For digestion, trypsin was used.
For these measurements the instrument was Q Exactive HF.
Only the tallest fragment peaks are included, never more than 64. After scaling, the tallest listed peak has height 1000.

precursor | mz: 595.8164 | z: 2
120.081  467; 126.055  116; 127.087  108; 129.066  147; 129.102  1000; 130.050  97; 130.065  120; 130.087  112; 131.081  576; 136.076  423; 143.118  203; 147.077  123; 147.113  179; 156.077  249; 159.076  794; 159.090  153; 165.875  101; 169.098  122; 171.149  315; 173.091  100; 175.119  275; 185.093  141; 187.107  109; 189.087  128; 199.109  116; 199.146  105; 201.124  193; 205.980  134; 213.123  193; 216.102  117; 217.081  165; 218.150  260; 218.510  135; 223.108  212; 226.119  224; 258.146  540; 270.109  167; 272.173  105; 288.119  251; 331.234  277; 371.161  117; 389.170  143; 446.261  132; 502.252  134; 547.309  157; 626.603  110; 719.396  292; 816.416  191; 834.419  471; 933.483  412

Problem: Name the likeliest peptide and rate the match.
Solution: SAVVDTATDLAK
Certainty: 99%

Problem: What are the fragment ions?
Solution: 147.113 is y1, 218.150 is y2, 331.234 is y3, 446.261 is y4, 547.309 is y5, 719.396 is y7, 834.419 is y8, 933.483 is y9, 159.076 is b2, 258.146 is b3, 129.102 is y1-H2O, 130.087 is y1-NH3, 201.124 is y2-NH3, 816.416 is y8-H2O, 131.081 is a2, 270.109 is internal-DTA-H2O, 288.119 is internal-DTA, 389.170 is internal-DTAT

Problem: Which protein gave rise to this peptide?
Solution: Uncharacterized protein (IFM60648_06953, A0ABQ1AM06, Aspergillus lentulus), residues 58 to 69; it is shared, with other genes numbering 1.

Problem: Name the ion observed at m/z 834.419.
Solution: Ion y8 is the peak at m/z 834.419: the last 8 residues (DTATDLAK), charge 1+.

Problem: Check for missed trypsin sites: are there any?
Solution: None present.